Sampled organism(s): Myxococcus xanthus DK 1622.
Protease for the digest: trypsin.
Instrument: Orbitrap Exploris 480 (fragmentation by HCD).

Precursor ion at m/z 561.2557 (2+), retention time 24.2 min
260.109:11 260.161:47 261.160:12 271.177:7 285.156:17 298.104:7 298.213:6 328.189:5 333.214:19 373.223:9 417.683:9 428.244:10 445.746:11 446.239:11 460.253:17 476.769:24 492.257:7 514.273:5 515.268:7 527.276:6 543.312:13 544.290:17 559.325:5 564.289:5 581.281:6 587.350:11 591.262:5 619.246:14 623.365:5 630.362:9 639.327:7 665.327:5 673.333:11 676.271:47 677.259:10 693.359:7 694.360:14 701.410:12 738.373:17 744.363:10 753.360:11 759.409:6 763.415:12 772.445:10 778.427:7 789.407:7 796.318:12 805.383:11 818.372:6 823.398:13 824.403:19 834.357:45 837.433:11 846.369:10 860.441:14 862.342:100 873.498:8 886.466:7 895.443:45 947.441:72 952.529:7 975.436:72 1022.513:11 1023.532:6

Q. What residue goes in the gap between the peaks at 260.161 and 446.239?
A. Subtraction gives 186.078, which matches the residue mass of tryptophan (W) (186.079).

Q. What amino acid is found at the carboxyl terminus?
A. Glutamine, Q.

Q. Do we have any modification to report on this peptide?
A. No, there is none to report.

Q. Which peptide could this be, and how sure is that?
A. {"RDESMGWLQ": "strong, 95%"}

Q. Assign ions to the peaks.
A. 862.34 b7 | 947.44 a8 | 975.44 b8 | 676.27 b6 | 260.16 y2 | 834.36 a7 | 619.25 b5 | 446.24 y3

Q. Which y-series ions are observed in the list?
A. y2 and y3.

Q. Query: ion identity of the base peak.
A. The ion at m/z 862.342 is b7, corresponding to the first 7 residues (RDESMGW), charge 1+.

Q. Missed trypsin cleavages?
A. 1 missed: after R1.

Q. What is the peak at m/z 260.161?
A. m/z 260.161 = y2; the last 2 residues (LQ), charge 1+.